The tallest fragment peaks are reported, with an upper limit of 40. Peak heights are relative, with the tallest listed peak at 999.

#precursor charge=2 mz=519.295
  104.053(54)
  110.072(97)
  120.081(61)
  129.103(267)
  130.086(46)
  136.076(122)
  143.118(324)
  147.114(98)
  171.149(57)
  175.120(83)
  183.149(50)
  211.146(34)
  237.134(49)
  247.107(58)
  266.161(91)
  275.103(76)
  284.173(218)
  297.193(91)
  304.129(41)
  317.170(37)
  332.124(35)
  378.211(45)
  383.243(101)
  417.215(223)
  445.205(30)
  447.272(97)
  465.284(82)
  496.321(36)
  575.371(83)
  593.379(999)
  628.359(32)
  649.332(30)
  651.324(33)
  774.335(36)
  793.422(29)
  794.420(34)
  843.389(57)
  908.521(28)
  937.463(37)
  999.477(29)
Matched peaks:
110.072,immonium H
129.103,y1-18
130.086,y1-17
136.076,immonium Y
147.114,y1
183.149,int. IP-28
211.146,int. IP
237.134,int. VH
247.107,a2
266.161,y2-18
275.103,b2
284.173,y2
297.193,y5^2
304.129,a3
332.124,b3
383.243,y3
417.215,a4
445.205,b4
447.272,int. PIVH
496.321,y4
593.379,y5
Suggested sequence: [Glu->pyro-Glu]-EYGIPIVHK (more likely than not)
Observed mass: 1036.575 Da

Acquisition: Biological source: Desulfofundulus sp. TPOSR. Experimental condition: strain: TPOSR (DSM 110707); genome: GCF_011393055.1; material: cells; treatment: lactate (20 mM) as electron donor; time: mid-exponential phase. Proteins were proteolysed with trypsin. The measurements used Orbitrap Exploris 480 as the mass spectrometer and HCD for fragmentation.